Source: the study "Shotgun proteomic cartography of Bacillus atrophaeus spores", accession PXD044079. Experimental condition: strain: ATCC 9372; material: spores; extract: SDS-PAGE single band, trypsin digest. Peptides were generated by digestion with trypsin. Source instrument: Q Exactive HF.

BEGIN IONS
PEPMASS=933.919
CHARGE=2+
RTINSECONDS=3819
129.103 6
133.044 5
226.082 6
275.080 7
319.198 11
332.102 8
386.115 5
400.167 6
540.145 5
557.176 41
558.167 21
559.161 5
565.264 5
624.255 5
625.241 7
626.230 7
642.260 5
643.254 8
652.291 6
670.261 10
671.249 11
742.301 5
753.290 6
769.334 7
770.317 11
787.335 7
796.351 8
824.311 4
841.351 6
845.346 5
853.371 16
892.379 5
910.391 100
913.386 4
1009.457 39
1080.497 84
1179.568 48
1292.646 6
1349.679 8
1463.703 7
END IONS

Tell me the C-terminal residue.
K, that is, lysine.

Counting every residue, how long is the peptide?
The peptide has 19 residues.

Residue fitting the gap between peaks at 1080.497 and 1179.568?
The two peaks differ by 99.071; this matches valine (V), residue mass 99.068.

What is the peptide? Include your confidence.
* ENC[Carbamidomethyl]NGLVAVGGGSSMDTAK (0.99)

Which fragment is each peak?
129.103,y1-H2O+
133.044,imm C(cam)
226.082,b2-H2O+
275.080,int NC[Carbamidomethyl]
319.198,y3+
332.102,int C[Carbamidomethyl]NG
386.115,b3-H2O+
557.176,b5-H2O+
558.167,b5-NH3+
565.264,y5+
652.291,y6+
670.261,b6-H2O+
671.249,b6-NH3+
769.334,b7-H2O+
770.317,b7-NH3+
787.335,b7+
796.351,y8+
841.351,b8-NH3+
853.371,y9+
892.379,y10-H2O+
910.391,y10+
1009.457,y11+
1080.497,y12+
1179.568,y13+
1292.646,y14+
1349.679,y15+
1463.703,y16+

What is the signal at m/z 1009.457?
m/z 1009.457 is assigned as y11+, that is, the last 11 residues (VGGGSSMDTAK), charge 1+.

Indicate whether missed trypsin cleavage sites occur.
No missed sites.

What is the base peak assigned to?
The ion at m/z 910.391 is y10+, corresponding to the last 10 residues (GGGSSMDTAK), charge 1+.